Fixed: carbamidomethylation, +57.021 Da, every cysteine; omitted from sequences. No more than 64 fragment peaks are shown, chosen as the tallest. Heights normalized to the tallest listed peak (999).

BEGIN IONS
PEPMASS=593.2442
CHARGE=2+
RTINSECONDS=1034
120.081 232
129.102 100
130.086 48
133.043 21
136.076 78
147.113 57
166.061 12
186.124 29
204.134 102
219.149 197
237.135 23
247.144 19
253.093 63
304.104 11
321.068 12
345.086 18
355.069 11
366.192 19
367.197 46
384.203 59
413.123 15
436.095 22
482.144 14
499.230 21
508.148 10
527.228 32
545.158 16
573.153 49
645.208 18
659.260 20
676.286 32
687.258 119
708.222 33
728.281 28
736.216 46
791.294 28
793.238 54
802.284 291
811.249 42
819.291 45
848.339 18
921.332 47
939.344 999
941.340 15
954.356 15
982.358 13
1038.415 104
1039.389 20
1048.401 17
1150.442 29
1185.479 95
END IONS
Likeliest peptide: FVHDCCYGK (99%)
Formula: C51H72N14O15S2 | Monoisotopic mass: 1184.4743 Da | Mass error: -0.4 ppm | Measured neutral mass: 1184.474 Da | Termini: one end was not made by the enzyme | Order not shown by the fragments: none
Labelled peaks:
m/z 120.08: imm. F
m/z 129.10: y_1-H2O
m/z 130.09: y_1-NH3
m/z 133.04: imm. C(cam)
m/z 136.08: imm. Y
m/z 147.11: y_1
m/z 186.12: y_2-H2O
m/z 204.13: y_2
m/z 219.15: a_2
m/z 237.14: internal VH
m/z 247.14: b_2
m/z 253.09: internal HD
m/z 321.07: internal CC
m/z 366.19: b_3-H2O
m/z 367.20: y_3
m/z 384.20: b_3
m/z 413.12: internal HDC
m/z 436.10: internal DCC
m/z 499.23: b_4
m/z 527.23: y_4
m/z 573.15: internal HDCC
m/z 659.26: b_5
m/z 687.26: y_5
m/z 791.29: a_6
m/z 802.28: y_6
m/z 819.29: b_6
m/z 921.33: y_7-H2O
m/z 939.34: y_7
m/z 954.36: a_7
m/z 982.36: b_7
m/z 1038.42: y_8
m/z 1185.48: p

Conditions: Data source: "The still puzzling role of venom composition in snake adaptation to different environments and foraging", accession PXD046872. Conditions of this sample: material: venom (pooled per species); extract: in-solution tryptic digest (FASP); setting: wild-caught, Amazon rainforest. Digest: trypsin. MS used: Orbitrap Exploris 480.